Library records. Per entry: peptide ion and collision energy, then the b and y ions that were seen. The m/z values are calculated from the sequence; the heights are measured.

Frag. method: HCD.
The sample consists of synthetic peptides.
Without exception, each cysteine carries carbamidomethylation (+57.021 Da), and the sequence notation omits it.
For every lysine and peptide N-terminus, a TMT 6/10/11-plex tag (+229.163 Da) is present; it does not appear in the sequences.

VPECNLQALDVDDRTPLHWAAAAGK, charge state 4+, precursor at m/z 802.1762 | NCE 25
329.239	17	b1
433.297	67	y2
504.334	50	y3
575.371	50	y4
646.409	67	y5
717.446	50	y6
768.393	67	b18+++
830.420	67	b19+++
854.099	100	b20+++
877.778	83	b21+++
901.457	83	b22+++
903.525	17	y7
925.136	67	b23+++
1083.557	33	b17++
1152.086	33	b18++

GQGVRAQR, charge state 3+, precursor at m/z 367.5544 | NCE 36
175.119	69	y1
265.662	4	y4++
287.192	19	b1
303.178	13	y2
315.196	4	y5++
343.706	7	y6++
364.224	16	b5++
374.215	41	y3
407.736	4	y7++
415.250	30	b2
463.772	13	b7++
472.272	100	b3
530.316	3	y4
571.340	14	b4

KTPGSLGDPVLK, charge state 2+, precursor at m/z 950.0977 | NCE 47
376.276	81	y1
489.360	55	y2
521.837	2	b6++
550.347	4	b7++
587.428	100	b1
588.428	21	y3
607.861	16	b8++
685.481	63	y4
688.476	21	b2
842.550	5	b4
857.529	4	y6
929.582	6	b5
1099.688	3	b7
1214.714	11	b8